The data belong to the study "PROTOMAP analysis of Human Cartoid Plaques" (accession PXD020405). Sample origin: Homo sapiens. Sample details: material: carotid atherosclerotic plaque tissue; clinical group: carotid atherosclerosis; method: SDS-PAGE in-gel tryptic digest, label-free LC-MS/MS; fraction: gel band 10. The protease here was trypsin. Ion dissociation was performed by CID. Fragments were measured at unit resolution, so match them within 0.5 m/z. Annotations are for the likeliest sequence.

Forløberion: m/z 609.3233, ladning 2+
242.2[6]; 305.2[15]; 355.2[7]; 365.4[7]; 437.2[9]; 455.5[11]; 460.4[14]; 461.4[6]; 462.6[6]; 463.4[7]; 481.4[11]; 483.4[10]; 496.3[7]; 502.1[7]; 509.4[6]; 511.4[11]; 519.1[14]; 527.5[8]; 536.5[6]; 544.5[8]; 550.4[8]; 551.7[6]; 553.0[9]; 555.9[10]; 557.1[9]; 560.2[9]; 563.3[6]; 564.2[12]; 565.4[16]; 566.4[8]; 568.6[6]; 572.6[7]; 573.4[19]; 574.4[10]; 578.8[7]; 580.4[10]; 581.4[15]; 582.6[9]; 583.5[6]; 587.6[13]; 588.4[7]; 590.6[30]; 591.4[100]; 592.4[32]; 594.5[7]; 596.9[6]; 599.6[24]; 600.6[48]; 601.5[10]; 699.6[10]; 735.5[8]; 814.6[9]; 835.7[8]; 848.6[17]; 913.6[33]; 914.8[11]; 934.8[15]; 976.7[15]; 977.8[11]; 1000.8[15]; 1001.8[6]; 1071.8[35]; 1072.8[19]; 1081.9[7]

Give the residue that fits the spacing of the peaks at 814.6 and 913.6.
The difference is 99.0, which corresponds to valine (V), residue mass 99.1.

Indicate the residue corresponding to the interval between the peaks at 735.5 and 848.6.
The residue matching the gap of 113.1 is leucine or isoleucine (L/I), residue mass 113.1.

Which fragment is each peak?
305.2 (y3 +SAQ), 735.5 (y7), 848.6 (y8 +L), 976.7 (y9 +K), 553.0 (y10++ +Q), 242.2 (b2 +IQ), 483.4 (b4 +KL), 699.6 (b6 +ES), 814.6 (b7 +D), 913.6 (b8 +V), 1000.8 (b9 +S), 1071.8 (b10 +A), 594.5 (b5-H2O), 455.5 (a4), 600.6 (p-H2O++), 914.8 (b8 isotope), 977.8 (y9 isotope), 1001.8 (b9 isotope), 1072.8 (b10 isotope)

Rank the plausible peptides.
IQKLESDVSAQ - 99%